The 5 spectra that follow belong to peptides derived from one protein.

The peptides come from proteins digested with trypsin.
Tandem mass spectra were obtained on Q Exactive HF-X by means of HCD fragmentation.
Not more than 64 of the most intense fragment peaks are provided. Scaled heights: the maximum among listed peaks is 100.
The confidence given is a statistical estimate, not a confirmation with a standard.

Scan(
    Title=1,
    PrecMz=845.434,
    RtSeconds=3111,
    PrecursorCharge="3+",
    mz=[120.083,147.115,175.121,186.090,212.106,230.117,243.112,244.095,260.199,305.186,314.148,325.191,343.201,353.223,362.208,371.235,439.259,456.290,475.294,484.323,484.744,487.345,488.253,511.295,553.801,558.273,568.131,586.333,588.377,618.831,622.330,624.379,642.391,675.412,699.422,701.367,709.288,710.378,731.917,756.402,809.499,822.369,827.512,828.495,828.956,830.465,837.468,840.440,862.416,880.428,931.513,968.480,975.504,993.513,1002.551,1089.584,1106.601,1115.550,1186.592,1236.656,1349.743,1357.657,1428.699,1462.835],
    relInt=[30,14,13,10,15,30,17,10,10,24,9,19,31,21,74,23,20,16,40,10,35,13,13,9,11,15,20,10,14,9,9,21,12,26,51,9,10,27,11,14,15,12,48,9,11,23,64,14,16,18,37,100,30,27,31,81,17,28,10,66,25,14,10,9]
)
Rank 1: ENIHDGLTIIAGNAFPDTHEEIK [0.99]
Labelled peaks:
120.083 → immonium F
147.115 → y1
243.112 → int. AGN
244.095 → b2
260.199 → y2
314.148 → int. AGNA
371.235 → y3-H2O
484.744 → y8++
488.253 → b9-H2O++
553.801 → b10++
558.273 → y9++
701.367 → b14-H2O++
709.288 → int. PDTHEE
710.378 → b14++
756.402 → y6
862.416 → b8-H2O
880.428 → b8
968.480 → y8
975.504 → b9-H2O
993.513 → b9
1089.584 → b10-NH3
1106.601 → b10
1115.550 → y9
1186.592 → y10
1357.657 → y12
1428.699 → y13

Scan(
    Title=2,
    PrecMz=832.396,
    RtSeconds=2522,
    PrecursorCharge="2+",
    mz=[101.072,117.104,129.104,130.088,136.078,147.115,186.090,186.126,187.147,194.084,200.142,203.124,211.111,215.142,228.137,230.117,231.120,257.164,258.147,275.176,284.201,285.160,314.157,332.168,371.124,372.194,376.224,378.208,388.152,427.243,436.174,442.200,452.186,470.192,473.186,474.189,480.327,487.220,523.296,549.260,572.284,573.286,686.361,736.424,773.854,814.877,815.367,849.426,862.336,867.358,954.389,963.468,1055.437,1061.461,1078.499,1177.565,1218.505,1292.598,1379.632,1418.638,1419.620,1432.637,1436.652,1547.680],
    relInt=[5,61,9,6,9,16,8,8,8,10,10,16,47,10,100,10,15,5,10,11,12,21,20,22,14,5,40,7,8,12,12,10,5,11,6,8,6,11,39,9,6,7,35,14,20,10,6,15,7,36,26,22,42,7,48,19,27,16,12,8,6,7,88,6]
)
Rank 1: VQGSDVDNYYFTQK [0.99]
Labelled peaks:
101.072 → immonium Q
129.104 → y1-H2O
130.088 → y1-NH3
136.078 → immonium Y
147.115 → y1
186.090 → int. QG
200.142 → a2
211.111 → b2-NH3
228.137 → b2
230.117 → int. TQ
257.164 → a3
258.147 → y2-NH3
275.176 → y2
285.160 → b3
372.194 → b4
376.224 → y3
388.152 → int. QGSD
470.192 → b5-NH3
487.220 → b5
523.296 → y4
686.361 → y5
773.854 → y13-H2O++
815.367 → b8
849.426 → y6
963.468 → y7
1078.499 → y8
1177.565 → y9
1292.598 → y10
1379.632 → y11
1418.638 → y12-H2O
1419.620 → y12-NH3
1436.652 → y12
1547.680 → y13-NH3

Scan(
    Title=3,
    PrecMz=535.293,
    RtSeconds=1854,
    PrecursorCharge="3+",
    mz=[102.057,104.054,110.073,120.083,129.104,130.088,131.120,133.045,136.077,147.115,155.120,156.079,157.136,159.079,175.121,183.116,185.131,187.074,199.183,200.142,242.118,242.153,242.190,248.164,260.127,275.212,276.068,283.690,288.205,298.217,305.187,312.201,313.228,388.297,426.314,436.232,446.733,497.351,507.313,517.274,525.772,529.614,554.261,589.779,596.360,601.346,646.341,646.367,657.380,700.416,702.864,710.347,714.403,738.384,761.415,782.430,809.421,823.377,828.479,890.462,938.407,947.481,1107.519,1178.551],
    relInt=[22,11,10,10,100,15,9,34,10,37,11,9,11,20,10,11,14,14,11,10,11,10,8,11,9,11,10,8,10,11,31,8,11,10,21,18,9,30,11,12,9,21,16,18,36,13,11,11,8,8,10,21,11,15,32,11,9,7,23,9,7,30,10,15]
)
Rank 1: KAIIAC[+57.0215]GEDEELKK [0.99]
Labelled peaks:
102.057 → immonium E
129.104 → y1-H2O
130.088 → y1-NH3
133.045 → immonium C(cam)
147.115 → y1
183.116 → b2-NH3
200.142 → b2
275.212 → y2
298.217 → int. AII
313.228 → b3
388.297 → y3
426.314 → b4
497.351 → b5
529.614 → p-NH3+++
554.261 → y9++
589.779 → y10++
657.380 → b6
702.864 → y12++
714.403 → b7
738.384 → y13++
761.415 → y6
890.462 → y7
947.481 → y8
1107.519 → y9
1178.551 → y10

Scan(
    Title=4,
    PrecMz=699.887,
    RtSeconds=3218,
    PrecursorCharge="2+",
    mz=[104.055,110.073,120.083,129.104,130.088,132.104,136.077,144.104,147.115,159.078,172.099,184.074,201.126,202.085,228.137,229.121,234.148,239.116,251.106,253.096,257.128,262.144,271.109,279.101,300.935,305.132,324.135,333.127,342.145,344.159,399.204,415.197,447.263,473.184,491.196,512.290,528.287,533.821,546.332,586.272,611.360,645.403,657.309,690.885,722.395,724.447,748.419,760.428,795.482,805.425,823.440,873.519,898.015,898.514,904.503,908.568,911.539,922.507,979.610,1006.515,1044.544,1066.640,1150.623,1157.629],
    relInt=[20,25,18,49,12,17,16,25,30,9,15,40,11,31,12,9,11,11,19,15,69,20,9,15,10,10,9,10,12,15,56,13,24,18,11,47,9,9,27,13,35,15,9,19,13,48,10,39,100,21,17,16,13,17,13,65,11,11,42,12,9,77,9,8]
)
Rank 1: GSGMSALALVLHDK [0.99]
Labelled peaks:
104.055 → immonium M
110.073 → immonium H
129.104 → y1-H2O
130.088 → y1-NH3
147.115 → y1
159.078 → int. SA
184.074 → b3-H2O
202.085 → b3
253.096 → int. HD
262.144 → y2
305.132 → a4
333.127 → b4
399.204 → y3
473.184 → b6-H2O
491.196 → b6
512.290 → y4
533.821 → y10++
586.272 → b7-H2O
611.360 → y5
657.309 → b8-H2O
724.447 → y6
795.482 → y7
908.568 → y8
979.610 → y9
1066.640 → y10

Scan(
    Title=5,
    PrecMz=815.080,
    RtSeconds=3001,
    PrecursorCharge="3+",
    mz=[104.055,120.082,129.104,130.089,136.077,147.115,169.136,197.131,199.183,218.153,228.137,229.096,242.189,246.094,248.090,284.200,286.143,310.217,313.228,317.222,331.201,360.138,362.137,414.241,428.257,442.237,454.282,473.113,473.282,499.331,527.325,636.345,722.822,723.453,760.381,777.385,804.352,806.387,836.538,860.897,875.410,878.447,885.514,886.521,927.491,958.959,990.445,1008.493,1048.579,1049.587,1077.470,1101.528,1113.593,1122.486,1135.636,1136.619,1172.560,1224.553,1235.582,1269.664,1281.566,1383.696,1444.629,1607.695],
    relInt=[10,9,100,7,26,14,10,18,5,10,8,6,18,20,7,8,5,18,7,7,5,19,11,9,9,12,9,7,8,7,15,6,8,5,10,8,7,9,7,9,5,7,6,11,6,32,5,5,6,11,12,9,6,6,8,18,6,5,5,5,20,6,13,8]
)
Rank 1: LKADVPVLYYGFSDDHNYQAK [0.99]
Labelled peaks:
120.082 → immonium F
129.104 → y1-H2O
130.089 → y1-NH3
136.077 → immonium Y
147.115 → y1
218.153 → y2
242.189 → b2
286.143 → int. ADV
310.217 → int. PVL
313.228 → b3
414.241 → int. KADV
428.257 → b4
473.282 → int. PVLY
499.331 → a5
527.325 → b5
636.345 → int. PVLYY
722.822 → y12++
723.453 → b7
760.381 → y6
777.385 → y20+++
804.352 → y13++
836.538 → b8
860.897 → y14++
875.410 → y7
958.959 → y16++
990.445 → y8
1008.493 → y17++
1077.470 → y9
1101.528 → y19++
1224.553 → y10
1281.566 → y11
1444.629 → y12
1607.695 → y13

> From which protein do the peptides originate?
UDP-N-acetylmuramate--L-alanine ligase (murC, A0AAW9K8G0, Carnobacterium maltaromaticum).

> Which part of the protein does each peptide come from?
GSGMSALALVLHDK (14-27), VQGSDVDNYYFTQK (31-44), ENIHDGLTIIAGNAFPDTHEEIK (59-81), KAIIACGEDEELKK (201-214), LKADVPVLYYGFSDDHNYQAK (215-235).

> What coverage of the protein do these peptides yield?
86 out of 443 residues (19%).